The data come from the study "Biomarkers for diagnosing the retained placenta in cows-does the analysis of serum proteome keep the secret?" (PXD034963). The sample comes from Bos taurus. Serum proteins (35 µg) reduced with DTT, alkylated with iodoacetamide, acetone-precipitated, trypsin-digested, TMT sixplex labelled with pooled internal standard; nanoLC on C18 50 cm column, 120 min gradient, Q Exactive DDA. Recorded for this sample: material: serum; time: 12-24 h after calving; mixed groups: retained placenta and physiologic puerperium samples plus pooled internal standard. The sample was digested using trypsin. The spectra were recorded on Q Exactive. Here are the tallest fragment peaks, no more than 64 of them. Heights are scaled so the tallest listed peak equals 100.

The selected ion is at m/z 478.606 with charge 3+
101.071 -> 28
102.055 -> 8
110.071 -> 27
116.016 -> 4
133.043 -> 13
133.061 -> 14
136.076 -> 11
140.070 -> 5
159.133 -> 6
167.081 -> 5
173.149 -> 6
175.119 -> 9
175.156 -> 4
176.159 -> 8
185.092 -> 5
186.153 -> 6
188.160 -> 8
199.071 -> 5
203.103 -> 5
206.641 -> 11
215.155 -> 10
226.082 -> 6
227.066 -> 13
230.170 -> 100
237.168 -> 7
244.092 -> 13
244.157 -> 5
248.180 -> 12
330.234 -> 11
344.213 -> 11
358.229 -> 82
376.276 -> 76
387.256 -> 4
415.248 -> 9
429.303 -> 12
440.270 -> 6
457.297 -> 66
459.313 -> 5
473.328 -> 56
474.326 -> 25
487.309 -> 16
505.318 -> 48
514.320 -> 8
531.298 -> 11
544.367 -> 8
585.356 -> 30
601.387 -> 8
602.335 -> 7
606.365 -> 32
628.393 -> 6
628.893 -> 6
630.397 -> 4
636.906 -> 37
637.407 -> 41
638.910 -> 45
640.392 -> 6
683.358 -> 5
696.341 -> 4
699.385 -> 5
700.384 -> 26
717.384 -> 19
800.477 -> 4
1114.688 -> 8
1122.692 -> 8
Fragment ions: 101.071: imm. Q, 102.055: imm. E, 230.170: intact tag, 244.157: y2-H2O++, 330.234: a1, 358.229: b1, 376.276: y1, 429.303: a2, 440.270: b2-NH3, 457.297: b2, 487.309: y2-H2O, 505.318: y2, 585.356: b3, 606.365: y3, 683.358: b4-NH3, 700.384: b4
Top hit: (+229.16)-QVQDQTEK(+229.16)
Estimated probability: 0.99
Cleavages seen: 7 of 7
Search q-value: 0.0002
Organism: Bos taurus
Precursor neutral mass: 1432.796 Da
Order taken from the database: none